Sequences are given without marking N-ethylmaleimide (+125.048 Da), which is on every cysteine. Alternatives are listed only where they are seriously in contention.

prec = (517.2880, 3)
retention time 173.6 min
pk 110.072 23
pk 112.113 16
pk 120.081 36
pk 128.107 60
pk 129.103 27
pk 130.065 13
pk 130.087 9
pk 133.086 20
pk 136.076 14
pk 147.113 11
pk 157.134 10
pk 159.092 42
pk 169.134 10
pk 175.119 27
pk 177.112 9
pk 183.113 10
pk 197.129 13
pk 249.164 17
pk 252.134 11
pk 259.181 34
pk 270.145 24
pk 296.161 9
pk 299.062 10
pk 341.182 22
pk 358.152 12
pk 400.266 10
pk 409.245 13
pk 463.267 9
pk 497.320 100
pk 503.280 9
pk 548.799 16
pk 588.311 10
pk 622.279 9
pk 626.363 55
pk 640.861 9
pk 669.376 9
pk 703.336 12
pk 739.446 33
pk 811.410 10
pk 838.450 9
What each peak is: y1 175.119; y3 400.266; y4 497.320; y4^2 249.164; y5 626.363; y6 739.446; y7^2 463.267; y9^2 548.799; y11^2 640.861; b2 270.145; b3 341.182; b7 811.410; b2-H2O 252.134; a1 128.107; GNW internal 358.152; W immonium 159.092
Candidates, best first:
* (+42.01)-LNALGNWIEPPKR | 85%
* another sequence or form | 15%
Modifications: acetylation on the N-terminus | Intensity explained: 57% | Bonds covered: 9 of 12 | Neutral mass: 1548.842 Da | Residues whose order the peaks leave open: L1-N2, G5-N6, P11-K12

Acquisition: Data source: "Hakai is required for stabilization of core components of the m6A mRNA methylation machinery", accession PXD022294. The sample analysed here came from Drosophila melanogaster. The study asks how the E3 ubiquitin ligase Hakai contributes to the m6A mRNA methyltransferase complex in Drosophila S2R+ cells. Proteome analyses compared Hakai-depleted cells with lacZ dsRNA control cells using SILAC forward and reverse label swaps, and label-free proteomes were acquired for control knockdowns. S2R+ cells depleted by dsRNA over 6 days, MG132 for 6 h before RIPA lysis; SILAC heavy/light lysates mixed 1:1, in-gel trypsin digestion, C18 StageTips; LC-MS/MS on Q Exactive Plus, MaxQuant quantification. Recorded for this sample: strain: S2R+; material: cells; genotype: control knockdown (lacZ dsRNA). For digestion, trypsin was used. How were the spectra acquired? On Q Exactive Plus, using HCD.